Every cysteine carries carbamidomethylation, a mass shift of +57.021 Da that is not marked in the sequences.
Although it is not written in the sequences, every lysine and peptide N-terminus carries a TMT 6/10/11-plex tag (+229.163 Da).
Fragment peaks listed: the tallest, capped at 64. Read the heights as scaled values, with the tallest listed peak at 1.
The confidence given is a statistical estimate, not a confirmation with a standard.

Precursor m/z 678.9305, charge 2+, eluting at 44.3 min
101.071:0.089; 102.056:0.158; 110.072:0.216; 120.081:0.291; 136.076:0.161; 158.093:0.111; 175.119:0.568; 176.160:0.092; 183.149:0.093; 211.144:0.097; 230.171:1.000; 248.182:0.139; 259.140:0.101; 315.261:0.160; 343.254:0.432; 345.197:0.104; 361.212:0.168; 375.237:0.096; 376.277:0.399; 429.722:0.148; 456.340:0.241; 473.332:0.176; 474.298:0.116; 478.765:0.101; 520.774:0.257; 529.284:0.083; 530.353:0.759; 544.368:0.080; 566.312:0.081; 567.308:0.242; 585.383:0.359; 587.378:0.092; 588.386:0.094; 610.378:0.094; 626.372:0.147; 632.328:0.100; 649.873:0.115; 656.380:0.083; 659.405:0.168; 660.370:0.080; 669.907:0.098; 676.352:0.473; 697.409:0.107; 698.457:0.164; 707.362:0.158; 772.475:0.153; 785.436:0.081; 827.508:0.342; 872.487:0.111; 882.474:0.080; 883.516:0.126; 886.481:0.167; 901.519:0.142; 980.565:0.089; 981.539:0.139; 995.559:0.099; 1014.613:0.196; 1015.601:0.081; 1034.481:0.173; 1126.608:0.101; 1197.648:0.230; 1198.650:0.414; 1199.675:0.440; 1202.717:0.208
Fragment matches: 376.277 [y1 +K], 530.353 [y3 +PG], 659.405 [y4 +E], 772.475 [y5 +I], 901.519 [y6 +E], 1014.613 [y7 +L], 343.254 [b1 +L], 456.340 [b2 +L], 585.383 [b3 +E], 698.457 [b4 +I], 827.508 [b5 +E], 883.516 [y6-H2O], 315.261 [a1], 102.056 [imm(E)], 230.171 [cleaved tag]
Match: LLEIEPGK
Probability correct: 0.98
Elemental formula: C57[13C]8H111N11[15N]2O17 | Theoretical neutral mass: 1355.8430 Da | Error: +2.5 ppm | Cleavages seen: 6 of 7 | Protein: small monomeric GTPase (Rab39a, D3ZZP2) | Position in protein: 53-60 | Protein's organism: Rattus norvegicus | Measured neutral mass: 1355.846 Da

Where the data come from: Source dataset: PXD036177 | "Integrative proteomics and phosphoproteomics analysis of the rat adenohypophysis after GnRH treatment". Species of origin: Rattus norvegicus. Protein cleavage by trypsin. For these measurements the instrument was Q Exactive HF and fragmentation was done by HCD.